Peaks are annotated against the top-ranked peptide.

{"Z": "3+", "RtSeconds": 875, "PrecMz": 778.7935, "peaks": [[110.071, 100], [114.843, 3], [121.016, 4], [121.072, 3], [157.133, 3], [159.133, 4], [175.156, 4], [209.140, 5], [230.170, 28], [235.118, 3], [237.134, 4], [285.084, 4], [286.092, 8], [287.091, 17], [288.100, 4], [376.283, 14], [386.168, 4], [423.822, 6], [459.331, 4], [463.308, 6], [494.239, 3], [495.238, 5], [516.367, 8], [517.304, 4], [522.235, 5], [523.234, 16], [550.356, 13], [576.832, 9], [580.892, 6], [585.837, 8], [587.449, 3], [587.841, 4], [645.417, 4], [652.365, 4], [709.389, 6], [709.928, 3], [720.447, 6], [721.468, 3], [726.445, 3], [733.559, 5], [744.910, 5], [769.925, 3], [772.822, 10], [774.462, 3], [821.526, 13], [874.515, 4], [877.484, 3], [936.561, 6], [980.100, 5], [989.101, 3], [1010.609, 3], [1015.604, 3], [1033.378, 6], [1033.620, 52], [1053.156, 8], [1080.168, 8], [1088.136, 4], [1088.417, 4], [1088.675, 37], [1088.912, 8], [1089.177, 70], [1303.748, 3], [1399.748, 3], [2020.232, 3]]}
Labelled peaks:
230.17  cleaved tag
459.33  y4++
709.93  y8++
Call: (tmt)-K(tmt)AEEEEENALK(tmt)K(tmt) (about even, 60%) / something else (about even, 40%)
Precursor neutral mass: 2333.359 Da

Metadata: Sample species: Gallus gallus. The sample: strain: specific-pathogen-free chicken; material: bursa of Fabricius; fraction: 5. Proteolysis was carried out with trypsin. The measurements used Q Exactive Plus as the mass spectrometer and HCD for fragmentation.